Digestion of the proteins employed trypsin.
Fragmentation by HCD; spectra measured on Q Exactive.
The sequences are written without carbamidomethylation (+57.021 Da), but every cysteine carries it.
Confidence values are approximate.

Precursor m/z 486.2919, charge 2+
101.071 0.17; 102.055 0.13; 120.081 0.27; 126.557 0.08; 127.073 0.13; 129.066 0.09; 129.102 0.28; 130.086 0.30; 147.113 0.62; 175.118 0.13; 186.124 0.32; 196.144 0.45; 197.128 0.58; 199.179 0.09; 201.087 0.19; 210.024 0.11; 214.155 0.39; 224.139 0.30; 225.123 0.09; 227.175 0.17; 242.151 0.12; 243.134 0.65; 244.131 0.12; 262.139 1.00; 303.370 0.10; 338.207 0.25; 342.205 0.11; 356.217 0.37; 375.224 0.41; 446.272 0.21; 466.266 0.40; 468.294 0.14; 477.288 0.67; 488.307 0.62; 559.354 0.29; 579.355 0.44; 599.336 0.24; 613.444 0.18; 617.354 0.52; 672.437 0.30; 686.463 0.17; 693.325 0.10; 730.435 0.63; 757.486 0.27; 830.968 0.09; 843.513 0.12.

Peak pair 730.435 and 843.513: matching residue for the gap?
It works out to 113.078, which fits leucine or isoleucine (L/I) (residue mass 113.084).

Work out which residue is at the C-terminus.
The residue is lysine (K).

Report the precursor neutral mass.
970.569 Da; that is (m/z − 1.00728) times 2.

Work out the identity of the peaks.
147.113  y1
262.139  y2
375.224  y3
488.307  y4
617.354  y5
730.435  y6
843.513  y7
242.151  b2
129.102  y1-H2O
130.086  y1-NH3
244.131  y2-H2O
599.336  y5-H2O
224.139  b2-H2O
225.123  b2-NH3
338.207  b3-NH3
466.266  b4-H2O
579.355  b5-H2O
101.071  a1
214.155  a2
477.288  precursor-H2O 2+
199.179  int LL-CO
227.175  int LL
243.134  int LE
342.205  int LID
356.217  int LLE
102.055  immonium E

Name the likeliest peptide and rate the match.
QLLELIDK
Conf.: 99%

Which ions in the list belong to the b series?
b2.

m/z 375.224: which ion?
The signal at m/z 375.224 corresponds to y3, namely the last 3 residues (IDK), charge 1+.

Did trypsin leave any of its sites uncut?
No missed sites.